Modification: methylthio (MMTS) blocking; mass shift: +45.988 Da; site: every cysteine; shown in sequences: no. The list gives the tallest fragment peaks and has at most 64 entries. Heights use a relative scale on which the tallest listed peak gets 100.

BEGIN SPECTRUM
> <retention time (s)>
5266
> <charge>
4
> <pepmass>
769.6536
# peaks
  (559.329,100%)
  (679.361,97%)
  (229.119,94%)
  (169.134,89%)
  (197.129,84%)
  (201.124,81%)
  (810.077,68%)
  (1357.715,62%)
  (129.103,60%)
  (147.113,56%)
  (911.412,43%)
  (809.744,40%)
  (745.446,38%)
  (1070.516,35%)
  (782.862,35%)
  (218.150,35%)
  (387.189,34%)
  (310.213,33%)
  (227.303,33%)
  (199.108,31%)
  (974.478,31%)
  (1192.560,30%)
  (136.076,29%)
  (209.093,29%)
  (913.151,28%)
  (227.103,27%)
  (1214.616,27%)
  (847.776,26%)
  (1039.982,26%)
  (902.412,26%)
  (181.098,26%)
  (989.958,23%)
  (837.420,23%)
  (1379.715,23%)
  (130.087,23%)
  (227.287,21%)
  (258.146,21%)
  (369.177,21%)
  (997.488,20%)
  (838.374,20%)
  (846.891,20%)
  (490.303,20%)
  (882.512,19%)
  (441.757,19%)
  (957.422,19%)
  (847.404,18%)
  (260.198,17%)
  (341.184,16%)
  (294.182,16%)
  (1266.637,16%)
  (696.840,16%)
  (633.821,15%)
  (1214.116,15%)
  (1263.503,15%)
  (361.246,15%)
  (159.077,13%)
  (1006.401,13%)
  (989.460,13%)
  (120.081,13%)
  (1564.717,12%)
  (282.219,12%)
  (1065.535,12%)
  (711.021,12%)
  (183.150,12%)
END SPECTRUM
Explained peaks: {"147.113": "y1 +K", "260.198": "y2 +I", "361.246": "y3 +T", "745.446": "y7", "882.512": "y8 +H", "441.757": "y8^2+", "1357.715": "y12", "679.361": "y12^2+", "1065.535": "y19^2+", "1214.116": "y22^2+ +PTV", "809.744": "y22^3+", "227.103": "b2 +EP", "129.103": "y1-H2O", "130.087": "y1-NH3", "209.093": "b2-H2O", "199.108": "a2", "310.213": "internal IPV", "136.076": "imm. Y", "810.077": "y22^3+ 13C", "1214.616": "y22^2+ 13C"}
Proposed peptide: EPIPVLPTVHYNMGGIPTNYHGEVVTIK (confidence 90%)
PTMs: none; Molecular formula: C141H219N35O40S; Precursor error: -1.5 ppm; Intensity explained: 36%; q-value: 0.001; Protein match: Succinate dehydrogenase [ubiquinone] flavoprotein subunit 1, mitochondrial (SDH1-1, O82663); Residues: 387-414; Stretches of unproven order: E1-P2, I3-L6, P7-V9, H10-I16, P17-Y20, G22-V25

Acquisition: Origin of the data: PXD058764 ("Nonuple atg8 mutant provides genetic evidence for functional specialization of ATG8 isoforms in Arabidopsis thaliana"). Taxon: Arabidopsis thaliana. Experimental condition: strain: Col-0; material: seedlings, 7-day-old; extract: streptavidin pull-down of biotinylated proteins, on-bead trypsin digest. The digestion used trypsin. The instrument in this experiment was Orbitrap Exploris 480; ions were fragmented by HCD.